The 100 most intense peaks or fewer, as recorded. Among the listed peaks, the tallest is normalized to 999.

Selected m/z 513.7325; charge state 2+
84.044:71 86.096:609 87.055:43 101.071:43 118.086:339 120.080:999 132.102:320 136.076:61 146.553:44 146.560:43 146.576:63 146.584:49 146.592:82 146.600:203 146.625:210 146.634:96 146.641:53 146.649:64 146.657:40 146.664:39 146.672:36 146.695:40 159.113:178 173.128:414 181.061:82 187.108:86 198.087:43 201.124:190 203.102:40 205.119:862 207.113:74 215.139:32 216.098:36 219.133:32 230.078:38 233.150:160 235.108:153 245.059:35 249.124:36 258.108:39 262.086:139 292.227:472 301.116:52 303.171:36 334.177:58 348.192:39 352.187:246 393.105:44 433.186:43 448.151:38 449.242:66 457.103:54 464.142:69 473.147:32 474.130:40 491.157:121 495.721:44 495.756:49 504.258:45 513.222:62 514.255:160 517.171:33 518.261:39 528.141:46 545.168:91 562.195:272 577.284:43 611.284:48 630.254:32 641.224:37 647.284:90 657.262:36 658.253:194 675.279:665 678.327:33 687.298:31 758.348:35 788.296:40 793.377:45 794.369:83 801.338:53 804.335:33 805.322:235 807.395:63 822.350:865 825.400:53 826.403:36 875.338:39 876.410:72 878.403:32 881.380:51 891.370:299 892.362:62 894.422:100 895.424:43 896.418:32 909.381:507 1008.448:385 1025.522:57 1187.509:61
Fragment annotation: imm. L/I (86.096), a_1 (87.055), y_1 (118.086), imm. F (120.080), y_2-H2O (187.108), b_2-CH4SO (198.087), y_2 (205.119), internal FS-CO (207.113), internal ND (230.078), internal FS (235.108), b_2-NH3 (245.059), b_2 (262.086), internal NDA (301.116), y_3-H2O (334.177), y_3 (352.187), internal M(ox)NDA (448.151), b_4-H2O (473.147), b_4-NH3 (474.130), b_4 (491.157), b_5-NH3 (545.168), b_5 (562.195), b_6-CH4SO (611.284), a_6 (647.284), b_6-H2O (657.262), b_6-NH3 (658.253), b_6 (675.279), b_7-CH4SO (758.348), b_7-H2O (804.335), b_7-NH3 (805.322), b_7 (822.350), a_8 (881.380), b_8-H2O (891.370), b_8-NH3 (892.362), b_8 (909.381)
Assignment: NM(ox)NDAIFSV (confident, 99%)
Molecular formula: C43H67N11O16S; Precursor mass error: +1.6 ppm; Intensity explained: 58%; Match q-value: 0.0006; From protein: Jerky protein homolog (JRK, O75564)
Further peaks fit a co-eluting peptide: SLFTSQETL, charge 2, m/z 513.26; its peaks: y_1 (132.102), b_2 (201.124), y_2 (233.150), b_3 (348.192), b_4 (449.242), y_5 (577.284), b_7 (793.377), y_7 (825.400), b_8 (894.422)

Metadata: The sample derives from Homo sapiens. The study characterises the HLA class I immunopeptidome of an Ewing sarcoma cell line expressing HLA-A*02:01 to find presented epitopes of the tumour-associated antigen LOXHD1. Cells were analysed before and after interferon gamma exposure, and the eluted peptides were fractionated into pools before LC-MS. Recorded for this sample: run type: fraction series; strain: SK-N-MC expressing HLA-A*02:01; material: cells; health: Ewing sarcoma; treatment: untreated; extract: HLA class I peptides (bb7.2 immunoprecipitation); fraction: 2. Keep in mind that nobody digested this sample with a protease before measuring it. Tandem mass spectra were obtained on Orbitrap Fusion.